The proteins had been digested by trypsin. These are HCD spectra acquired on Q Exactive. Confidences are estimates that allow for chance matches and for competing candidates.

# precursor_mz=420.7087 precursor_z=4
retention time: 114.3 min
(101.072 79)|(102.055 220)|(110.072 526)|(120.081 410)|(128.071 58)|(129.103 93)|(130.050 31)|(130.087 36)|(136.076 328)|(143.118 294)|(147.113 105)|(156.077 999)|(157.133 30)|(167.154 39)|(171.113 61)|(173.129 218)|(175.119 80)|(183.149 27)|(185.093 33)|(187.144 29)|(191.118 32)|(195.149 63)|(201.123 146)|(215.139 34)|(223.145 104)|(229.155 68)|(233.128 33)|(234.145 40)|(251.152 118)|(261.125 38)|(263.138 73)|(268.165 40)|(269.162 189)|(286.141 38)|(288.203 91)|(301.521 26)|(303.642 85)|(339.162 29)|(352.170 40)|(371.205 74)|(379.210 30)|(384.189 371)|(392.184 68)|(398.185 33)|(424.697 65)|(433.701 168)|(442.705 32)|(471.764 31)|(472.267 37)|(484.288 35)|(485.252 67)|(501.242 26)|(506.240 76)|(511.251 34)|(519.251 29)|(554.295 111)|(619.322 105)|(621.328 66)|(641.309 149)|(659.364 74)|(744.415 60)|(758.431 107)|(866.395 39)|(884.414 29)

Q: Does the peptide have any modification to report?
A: No, there is none to report.

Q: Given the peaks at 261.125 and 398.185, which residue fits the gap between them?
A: A difference of 137.060 is observed; it matches histidine (H), residue mass 137.059.

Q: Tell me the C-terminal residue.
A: It is histidine (H).

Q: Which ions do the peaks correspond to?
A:
  156.077 y1+ +H
  269.162 y2+ +I
  384.189 y3+ +D
  554.295 y5+ +GI
  261.125 b2+ +YP
  398.185 b3+ +H
  392.184 b6++ +FHT
  884.414 b7+ +T
  442.705 b7++
  251.152 y2-H2O+
  866.395 b7-H2O+
  433.701 b7-H2O++
  233.128 a2+
  143.118 int. GI-CO
  171.113 int. GI
  187.144 int. TI-CO
  215.139 int. TI
  286.141 int. GID
  519.251 int. PHFH
  102.055 Imm-E
  110.072 Imm-H
  120.081 Imm-F
  136.076 Imm-Y

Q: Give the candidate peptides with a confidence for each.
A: YPHFHTTIEGIDIH (99%)

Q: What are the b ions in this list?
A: b2, b3, b6 and b7.